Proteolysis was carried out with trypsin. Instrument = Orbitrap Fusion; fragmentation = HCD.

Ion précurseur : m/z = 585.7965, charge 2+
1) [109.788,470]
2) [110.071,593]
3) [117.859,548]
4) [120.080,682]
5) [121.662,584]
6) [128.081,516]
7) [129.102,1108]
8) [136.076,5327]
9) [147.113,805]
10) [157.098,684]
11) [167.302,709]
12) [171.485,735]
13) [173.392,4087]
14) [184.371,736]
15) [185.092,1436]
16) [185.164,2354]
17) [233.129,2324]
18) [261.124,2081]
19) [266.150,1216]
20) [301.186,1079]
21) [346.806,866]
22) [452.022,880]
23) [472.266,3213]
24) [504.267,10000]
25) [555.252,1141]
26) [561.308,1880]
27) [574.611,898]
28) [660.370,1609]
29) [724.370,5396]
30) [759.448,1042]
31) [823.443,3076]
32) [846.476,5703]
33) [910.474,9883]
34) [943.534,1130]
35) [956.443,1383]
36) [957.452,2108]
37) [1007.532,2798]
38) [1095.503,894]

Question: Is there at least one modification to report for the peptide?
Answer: Yes. Modification(s): oxidation on M7.

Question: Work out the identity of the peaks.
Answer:
y1	147.113
y3	301.186
y5	561.308
y6	724.370
y7	823.443
y8	910.474
y9	1007.532
y9++	504.267
b2	261.124
y1-H2O	129.102
y6-CH4SO	660.370
y8-CH4SO	846.476
y9-CH4SO	943.534
y9-CH4SO++	472.266
a2	233.129
internal-PS-CO	157.098
internal-PS	185.092
imm Y	136.076

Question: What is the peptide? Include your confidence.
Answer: {"YPSVYLM[+15.9949]GPK": "firm"}

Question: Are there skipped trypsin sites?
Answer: Missed cleavages: none.

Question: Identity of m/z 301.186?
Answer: For m/z 301.186, the assignment is y3: the last 3 residues (GPK), charge 1+.